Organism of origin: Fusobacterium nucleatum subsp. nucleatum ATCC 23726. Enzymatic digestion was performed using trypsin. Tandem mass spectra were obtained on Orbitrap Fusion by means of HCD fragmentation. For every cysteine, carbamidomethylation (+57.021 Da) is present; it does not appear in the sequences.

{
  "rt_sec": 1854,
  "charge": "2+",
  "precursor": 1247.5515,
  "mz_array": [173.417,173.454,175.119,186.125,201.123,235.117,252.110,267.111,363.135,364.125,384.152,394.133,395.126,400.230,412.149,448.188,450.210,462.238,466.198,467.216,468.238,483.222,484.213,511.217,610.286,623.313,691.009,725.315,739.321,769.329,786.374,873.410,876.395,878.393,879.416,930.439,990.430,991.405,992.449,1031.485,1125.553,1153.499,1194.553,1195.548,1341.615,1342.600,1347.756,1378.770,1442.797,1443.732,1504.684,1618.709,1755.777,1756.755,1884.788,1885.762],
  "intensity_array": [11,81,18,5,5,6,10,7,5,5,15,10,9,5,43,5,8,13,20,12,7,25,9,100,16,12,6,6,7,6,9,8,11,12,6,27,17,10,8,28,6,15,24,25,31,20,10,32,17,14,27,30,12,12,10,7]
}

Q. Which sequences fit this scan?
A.
#1 (-17.03)-QGENVVEHNYFYTGSYGVYER (almost certain)

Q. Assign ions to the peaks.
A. 175.119 -> y1, 252.110 -> int. HN, 267.111 -> int. EH, 384.152 -> a4, 394.133 -> b4-H2O, 395.126 -> b4-NH3, 412.149 -> b4, 467.216 -> y3, 483.222 -> a5, 511.217 -> b5, 610.286 -> b6, 623.313 -> y5, 739.321 -> b7, 786.374 -> y6, 873.410 -> y7, 876.395 -> b8, 878.393 -> y14++, 930.439 -> y8, 990.430 -> b9, 992.449 -> y16++, 1031.485 -> y9, 1153.499 -> b10, 1194.553 -> y10, 1195.548 -> y10 isotope, 1341.615 -> y11, 1504.684 -> y12, 1618.709 -> y13, 1755.777 -> y14, 1884.788 -> y15

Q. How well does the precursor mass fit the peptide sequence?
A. The m/z should be 1247.5509 in theory, so the error is +0.5 ppm.

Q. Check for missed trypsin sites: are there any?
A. Missed cleavages: none.